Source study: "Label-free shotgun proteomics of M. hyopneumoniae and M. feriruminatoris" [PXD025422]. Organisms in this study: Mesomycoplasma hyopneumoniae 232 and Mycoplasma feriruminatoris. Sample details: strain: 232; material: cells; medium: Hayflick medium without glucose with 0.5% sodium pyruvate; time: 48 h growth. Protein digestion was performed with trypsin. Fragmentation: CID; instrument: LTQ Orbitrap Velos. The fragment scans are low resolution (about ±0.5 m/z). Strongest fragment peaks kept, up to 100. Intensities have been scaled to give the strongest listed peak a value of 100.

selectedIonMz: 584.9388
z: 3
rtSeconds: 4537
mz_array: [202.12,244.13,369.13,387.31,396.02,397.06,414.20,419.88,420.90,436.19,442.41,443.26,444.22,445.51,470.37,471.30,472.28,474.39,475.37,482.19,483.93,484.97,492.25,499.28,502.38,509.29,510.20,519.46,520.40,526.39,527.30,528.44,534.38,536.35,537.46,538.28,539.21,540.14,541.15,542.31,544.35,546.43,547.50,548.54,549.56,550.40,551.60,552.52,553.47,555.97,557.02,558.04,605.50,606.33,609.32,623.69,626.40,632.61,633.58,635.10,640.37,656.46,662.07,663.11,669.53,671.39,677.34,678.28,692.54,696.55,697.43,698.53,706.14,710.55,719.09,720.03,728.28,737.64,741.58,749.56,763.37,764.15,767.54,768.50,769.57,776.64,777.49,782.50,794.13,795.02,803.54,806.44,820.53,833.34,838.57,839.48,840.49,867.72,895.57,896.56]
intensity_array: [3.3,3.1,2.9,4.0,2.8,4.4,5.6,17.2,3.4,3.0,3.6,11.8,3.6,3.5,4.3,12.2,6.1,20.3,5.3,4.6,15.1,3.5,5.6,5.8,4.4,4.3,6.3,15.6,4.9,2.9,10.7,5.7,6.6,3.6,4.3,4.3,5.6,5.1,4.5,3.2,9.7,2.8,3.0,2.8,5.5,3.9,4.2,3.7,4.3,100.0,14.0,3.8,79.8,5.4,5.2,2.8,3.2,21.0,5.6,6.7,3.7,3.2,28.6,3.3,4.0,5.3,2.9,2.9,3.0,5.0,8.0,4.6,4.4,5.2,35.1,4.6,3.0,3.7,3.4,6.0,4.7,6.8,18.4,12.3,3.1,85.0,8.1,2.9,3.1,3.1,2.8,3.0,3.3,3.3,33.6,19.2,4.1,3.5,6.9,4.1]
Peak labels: 671.39 = y5 | 474.39 = y7²⁺ +FE | 555.97 = y8²⁺ +Y | 605.50 = y9²⁺ +V | 662.07 = y10²⁺ +L | 719.09 = y11²⁺ +N | 776.64 = y12²⁺ +D | 202.12 = b2 +SN | 544.35 = b5 +DNL | 806.44 = b7 +VY | 767.54 = y12-H2O²⁺ | 527.30 = b5-NH3
Candidate sequences:
- SNDNLVYFEHFPDR [0.99]
Modifications: none | Molecular formula: C79H109N21O25 | Error: +2.4 ppm | Bond coverage: 7 of 13 | Stretches of unproven order: S1-N2, F8-E9, H10-R14